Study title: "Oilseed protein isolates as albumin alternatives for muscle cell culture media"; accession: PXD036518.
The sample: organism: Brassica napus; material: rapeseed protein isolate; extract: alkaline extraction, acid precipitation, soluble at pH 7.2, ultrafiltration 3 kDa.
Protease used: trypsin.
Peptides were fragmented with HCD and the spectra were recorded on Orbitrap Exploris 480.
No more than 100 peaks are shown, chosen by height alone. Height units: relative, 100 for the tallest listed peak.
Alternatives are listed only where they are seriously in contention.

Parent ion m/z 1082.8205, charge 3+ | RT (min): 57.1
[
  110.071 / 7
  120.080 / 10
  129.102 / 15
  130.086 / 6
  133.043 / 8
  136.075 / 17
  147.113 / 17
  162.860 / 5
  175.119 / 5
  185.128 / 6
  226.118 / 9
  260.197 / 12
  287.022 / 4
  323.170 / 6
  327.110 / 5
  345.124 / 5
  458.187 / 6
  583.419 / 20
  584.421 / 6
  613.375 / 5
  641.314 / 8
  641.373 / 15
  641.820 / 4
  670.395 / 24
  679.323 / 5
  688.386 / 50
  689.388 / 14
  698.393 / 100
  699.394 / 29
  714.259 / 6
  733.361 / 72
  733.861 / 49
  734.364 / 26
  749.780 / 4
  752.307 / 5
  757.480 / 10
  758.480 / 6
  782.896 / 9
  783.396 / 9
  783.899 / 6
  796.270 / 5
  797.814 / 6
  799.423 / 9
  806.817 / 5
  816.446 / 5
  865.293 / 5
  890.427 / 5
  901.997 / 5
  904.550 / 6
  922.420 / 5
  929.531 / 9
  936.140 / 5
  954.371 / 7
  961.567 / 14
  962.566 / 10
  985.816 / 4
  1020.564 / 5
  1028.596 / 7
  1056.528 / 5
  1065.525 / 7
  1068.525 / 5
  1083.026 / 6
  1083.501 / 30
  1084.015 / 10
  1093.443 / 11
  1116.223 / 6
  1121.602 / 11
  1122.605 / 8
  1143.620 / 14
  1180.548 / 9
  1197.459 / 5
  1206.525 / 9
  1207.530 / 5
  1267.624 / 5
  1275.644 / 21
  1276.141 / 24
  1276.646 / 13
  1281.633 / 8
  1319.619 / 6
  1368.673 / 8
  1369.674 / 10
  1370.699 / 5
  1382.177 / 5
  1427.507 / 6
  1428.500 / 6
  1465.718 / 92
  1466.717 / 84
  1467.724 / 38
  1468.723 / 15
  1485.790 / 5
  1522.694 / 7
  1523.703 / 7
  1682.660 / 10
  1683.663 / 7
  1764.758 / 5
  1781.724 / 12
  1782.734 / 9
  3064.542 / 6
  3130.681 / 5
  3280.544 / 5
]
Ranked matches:
1) YDKTDESDENDDLAAVPSC(+57.02)C(+57.02)GFSSPLLIK	near certain, 99%
Molecular formula: C137H212N34O53S2
Explained intensity: 55%
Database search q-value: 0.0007
Peak annotations:
- 120.080: immonium F
- 129.102: y1-H2O
- 130.086: y1-NH3
- 133.043: immonium C(cam)
- 136.075: immonium Y
- 147.113: y1
- 185.128: internal LA
- 260.197: y2
- 327.110: internal PSC(+57.02)-H2O
- 345.124: internal PSC(+57.02)
- 458.187: internal NDDL
- 583.419: y5
- 584.421: y5 iso1
- 641.314: y11^2
- 641.820: y11^2 iso1
- 714.259: b12^2
- 733.361: y13^2
- 733.861: y13^2 iso1
- 734.364: y13^2 iso2
- 752.307: b6
- 757.480: y7
- 758.480: y7 iso1
- 782.896: y14^2
- 783.396: y14^2 iso1
- 783.899: y14^2 iso2
- 797.814: b14-NH3^2
- 904.550: y8
- 954.371: b8
- 961.567: y9
- 962.566: y9 iso1
- 1121.602: y10
- 1122.605: y10 iso1
- 1197.459: b10
- 1281.633: y11
- 1368.673: y12
- 1369.674: y12 iso1
- 1427.507: b12
- 1428.500: b12 iso1
- 1465.718: y13
- 1466.717: y13 iso1
- 1467.724: y13 iso2
- 1468.723: y13 iso3
- 1682.660: b15
- 1683.663: b15 iso1
- 1781.724: b16
- 1782.734: b16 iso1